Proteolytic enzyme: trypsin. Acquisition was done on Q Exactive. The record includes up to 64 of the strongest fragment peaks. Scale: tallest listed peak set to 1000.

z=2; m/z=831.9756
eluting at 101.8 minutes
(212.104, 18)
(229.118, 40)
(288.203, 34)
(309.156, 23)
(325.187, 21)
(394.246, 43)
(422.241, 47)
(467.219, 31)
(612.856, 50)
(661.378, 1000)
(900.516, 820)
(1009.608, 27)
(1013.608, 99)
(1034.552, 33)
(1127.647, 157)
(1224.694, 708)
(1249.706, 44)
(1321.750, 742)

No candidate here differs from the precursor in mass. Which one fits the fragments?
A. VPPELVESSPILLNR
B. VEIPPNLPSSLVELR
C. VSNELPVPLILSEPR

B

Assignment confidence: 0.99
Peaks accounted for:
y12^2+	661.378
y8	900.516
y12	1321.750
y11	1224.694
y10	1127.647
y9	1013.608
y11^2+	612.856
internal-IPPN	422.241
b2	229.118
y2	288.203
b10	1034.552
internal-PPN	309.156
internal-PNL	325.187
internal-PN	212.104